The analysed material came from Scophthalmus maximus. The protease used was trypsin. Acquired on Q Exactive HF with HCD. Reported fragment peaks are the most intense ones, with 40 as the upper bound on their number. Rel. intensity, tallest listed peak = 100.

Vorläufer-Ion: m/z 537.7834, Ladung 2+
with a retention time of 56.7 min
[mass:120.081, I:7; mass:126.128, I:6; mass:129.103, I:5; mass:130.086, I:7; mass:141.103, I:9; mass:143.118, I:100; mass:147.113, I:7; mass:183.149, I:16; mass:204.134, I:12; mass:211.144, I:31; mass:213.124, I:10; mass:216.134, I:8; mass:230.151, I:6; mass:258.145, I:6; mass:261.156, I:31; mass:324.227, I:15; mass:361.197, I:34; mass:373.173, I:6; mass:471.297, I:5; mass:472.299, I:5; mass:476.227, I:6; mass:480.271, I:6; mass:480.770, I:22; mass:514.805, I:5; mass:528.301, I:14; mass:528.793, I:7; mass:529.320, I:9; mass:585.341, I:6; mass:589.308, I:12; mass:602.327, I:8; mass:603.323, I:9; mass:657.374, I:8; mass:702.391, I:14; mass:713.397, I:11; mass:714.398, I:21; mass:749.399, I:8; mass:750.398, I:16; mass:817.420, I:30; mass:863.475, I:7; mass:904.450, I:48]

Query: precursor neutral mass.
Taking the proton mass 1.00728 off the m/z and then multiplying by 2 gives 1073.552 Da.

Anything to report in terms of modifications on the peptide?
Yes, specifically carbamidomethylation on the N-terminus.

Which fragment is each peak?
* 361.197 = y_2
* 476.227 = y_3
* 589.308 = y_4
* 702.391 = y_5
* 817.420 = y_6
* 904.450 = y_7
* 258.145 = b_2
* 373.173 = b_3
* 143.118 = a_1
* 230.151 = a_2

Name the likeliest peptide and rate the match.
(+57.02)-LSDLLDWR, 85%

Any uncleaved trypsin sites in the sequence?
No.

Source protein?
Glycogen [starch] synthase (gys1, A0A8D3D1B1), residues 604 to 611; number of other genes with the same peptide: 4.

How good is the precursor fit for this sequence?
Calculation gives m/z 537.7826, hence an error of +1.6 ppm.